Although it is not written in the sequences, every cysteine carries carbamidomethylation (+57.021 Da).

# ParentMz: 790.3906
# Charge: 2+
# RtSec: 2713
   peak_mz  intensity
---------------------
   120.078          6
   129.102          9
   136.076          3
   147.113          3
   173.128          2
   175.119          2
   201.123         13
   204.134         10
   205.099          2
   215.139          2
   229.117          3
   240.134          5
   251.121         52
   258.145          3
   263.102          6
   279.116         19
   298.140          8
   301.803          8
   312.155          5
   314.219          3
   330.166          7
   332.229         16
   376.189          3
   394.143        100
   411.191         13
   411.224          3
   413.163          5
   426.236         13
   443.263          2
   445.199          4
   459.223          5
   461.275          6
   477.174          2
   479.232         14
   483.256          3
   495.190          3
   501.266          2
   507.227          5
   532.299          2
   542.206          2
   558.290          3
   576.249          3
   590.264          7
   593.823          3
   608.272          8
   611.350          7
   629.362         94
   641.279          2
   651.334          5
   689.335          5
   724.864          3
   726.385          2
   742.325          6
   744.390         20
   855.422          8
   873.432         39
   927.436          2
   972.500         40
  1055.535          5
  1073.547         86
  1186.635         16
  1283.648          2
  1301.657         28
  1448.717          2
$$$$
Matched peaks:
129.102	y1-H2O
147.113	y1
173.128	int. TV-CO
201.123	int. TV
204.134	y2
215.139	int. IT
229.117	int. DI
240.134	int. EK-H2O
251.121	a2
258.145	int. EK
263.102	int. FD
279.116	b2
298.140	int. PAE
312.155	int. DIT-H2O
314.219	y3-H2O
330.166	int. DIT
332.229	y3
376.189	int. FDI
394.143	b3
426.236	int. PAEK
443.263	y4-H2O
461.275	y4
479.232	a4
483.256	int. PAEKG
507.227	b4
590.264	b5-H2O
593.823	y11²⁺
608.272	b5
611.350	y6-H2O
629.362	y6
651.334	y12²⁺
689.335	b6-H2O
724.864	y13²⁺
726.385	y7-H2O
744.390	y7
855.422	y8-H2O
873.432	y8
972.500	y9
1055.535	y10-H2O
1073.547	y10
1186.635	y11
1283.648	y12-H2O
1301.657	y12
1448.717	y13
Candidates:
  MFDITVEDPAEKGK	very strong
Molecular formula: C69H110N16O24S; Monoisotopic mass: 1578.7600 Da; Mass error: +4.2 ppm; Share of listed intensity explained: 90%; Backbone bonds with an ion: 12 of 13; Protein: Proline--tRNA ligase (SMACR_01158, A0A8S8ZFQ8); Residues: 272-285; Organism: Sordaria macrospora; Residues whose order the peaks leave open: P9-A10

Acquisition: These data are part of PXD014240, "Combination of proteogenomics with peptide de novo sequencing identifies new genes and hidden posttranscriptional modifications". The sample was prepared from Sordaria macrospora. The sample: strain: R19027 (wild type); genotype: wild type; genome: PRJNA391581; material: mycelium; time: 7 days; medium: BMM liquid medium; method: trypsin digestion, pH 8. Enzyme used for proteolysis: trypsin.